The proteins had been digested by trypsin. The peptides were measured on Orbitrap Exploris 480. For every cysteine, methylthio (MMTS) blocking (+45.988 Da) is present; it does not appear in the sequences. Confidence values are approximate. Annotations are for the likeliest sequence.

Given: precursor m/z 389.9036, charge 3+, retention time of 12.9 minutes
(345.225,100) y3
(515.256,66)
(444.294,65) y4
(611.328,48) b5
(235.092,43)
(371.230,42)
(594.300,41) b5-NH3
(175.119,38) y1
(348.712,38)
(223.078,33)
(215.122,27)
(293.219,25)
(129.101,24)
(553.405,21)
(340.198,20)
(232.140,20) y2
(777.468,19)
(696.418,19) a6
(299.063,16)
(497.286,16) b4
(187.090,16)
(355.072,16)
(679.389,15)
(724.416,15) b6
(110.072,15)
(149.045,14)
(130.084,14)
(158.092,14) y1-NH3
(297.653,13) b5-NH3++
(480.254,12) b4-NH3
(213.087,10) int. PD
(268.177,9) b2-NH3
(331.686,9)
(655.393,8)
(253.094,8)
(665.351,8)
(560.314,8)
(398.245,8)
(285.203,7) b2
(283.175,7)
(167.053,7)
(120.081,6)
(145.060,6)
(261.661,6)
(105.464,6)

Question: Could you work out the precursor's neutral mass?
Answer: 1166.689 Da, from (m/z − 1.00728) × 3.

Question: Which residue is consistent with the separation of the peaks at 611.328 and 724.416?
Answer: gap=113.088; residue=leucine or isoleucine (L/I); residue mass=113.084

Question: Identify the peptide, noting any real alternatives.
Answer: KRPDNLVLGR - 0.99

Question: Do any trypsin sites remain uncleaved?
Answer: 1 altogether: after K1.

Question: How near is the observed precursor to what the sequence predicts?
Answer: m/z calculated: 389.9034. Resulting error: +0.5 ppm.

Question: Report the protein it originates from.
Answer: Ribosome production factor 2 homolog (At3g23620, Q9LUG5), residues 98 to 107 (other genes whose proteins hold it: 1).

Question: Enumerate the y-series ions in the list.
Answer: y1, y2, y3 and y4.